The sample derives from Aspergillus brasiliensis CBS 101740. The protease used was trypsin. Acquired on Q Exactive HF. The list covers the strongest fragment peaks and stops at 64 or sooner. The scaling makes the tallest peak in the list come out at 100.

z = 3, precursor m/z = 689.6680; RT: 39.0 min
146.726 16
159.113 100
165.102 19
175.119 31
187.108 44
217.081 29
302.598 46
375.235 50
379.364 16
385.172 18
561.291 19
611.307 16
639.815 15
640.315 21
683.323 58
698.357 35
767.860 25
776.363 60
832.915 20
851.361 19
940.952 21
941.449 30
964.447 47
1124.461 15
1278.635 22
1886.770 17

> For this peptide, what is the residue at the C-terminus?
Arginine (R).

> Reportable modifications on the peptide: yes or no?
No reportable modification.

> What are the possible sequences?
{"SVSELWSGTGVHEHADSLR": 0.99}

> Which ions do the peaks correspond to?
175.119,y1
375.235,y3
561.291,y5
698.357,y6
964.447,y8
611.307,y11²⁺
1278.635,y12
639.815,y12²⁺
683.323,y13²⁺
776.363,y14²⁺
832.915,y15²⁺
940.952,y17²⁺
187.108,b2
767.860,y14-NH3²⁺
385.172,b4-H2O
159.113,a2
217.081,SE internal
640.315,y12²⁺ isotope
941.449,y17²⁺ isotope

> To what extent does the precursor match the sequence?
The theoretical m/z is 689.6679, which gives an error of +0.2 ppm.

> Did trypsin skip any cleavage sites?
None present.